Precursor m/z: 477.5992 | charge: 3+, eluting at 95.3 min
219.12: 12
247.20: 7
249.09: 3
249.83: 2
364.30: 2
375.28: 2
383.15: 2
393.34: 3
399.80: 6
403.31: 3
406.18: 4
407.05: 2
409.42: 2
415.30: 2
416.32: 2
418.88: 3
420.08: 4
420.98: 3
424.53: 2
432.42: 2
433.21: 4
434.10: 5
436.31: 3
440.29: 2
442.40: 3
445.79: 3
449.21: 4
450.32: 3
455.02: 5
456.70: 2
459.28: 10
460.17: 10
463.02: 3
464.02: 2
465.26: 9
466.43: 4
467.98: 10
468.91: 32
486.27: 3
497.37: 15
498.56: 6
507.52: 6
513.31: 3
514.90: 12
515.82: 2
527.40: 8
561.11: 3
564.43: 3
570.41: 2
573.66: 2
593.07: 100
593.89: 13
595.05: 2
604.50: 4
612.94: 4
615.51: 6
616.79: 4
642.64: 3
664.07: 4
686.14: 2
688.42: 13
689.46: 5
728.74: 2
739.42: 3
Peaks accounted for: 497.37 (y(4)), 465.26 (y(8) 2+), 514.90 (y(9) 2+ +V), 593.07 (y(11) 2+ +GV), 247.20 (b(2) +FV), 403.31 (b(4) +GV), 467.98 (b(9) 2+), 688.42 (b(7)-H2O), 219.12 (a(2)), 498.56 (y(4) M+1), 689.46 (b(7)-H2O M+1)
Putative peptide: FVGVVGM(ox)LDPPRK, probability 99%
Monoisotopic mass: 1429.7752 Da
Error: +0.4 ppm
Bonds covered: 4 of 12
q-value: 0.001
Observed mass: 1429.776 Da
Cleavage: one end was not made by the enzyme

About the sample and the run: Origin (species): Sus scrofa domesticus. Sample conditions: material: decellularized breast fatty tissue extracellular matrix. The proteins underwent trypsin digestion. Spectrometer: LTQ Orbitrap Elite. Fragment tolerance: 0.5 m/z.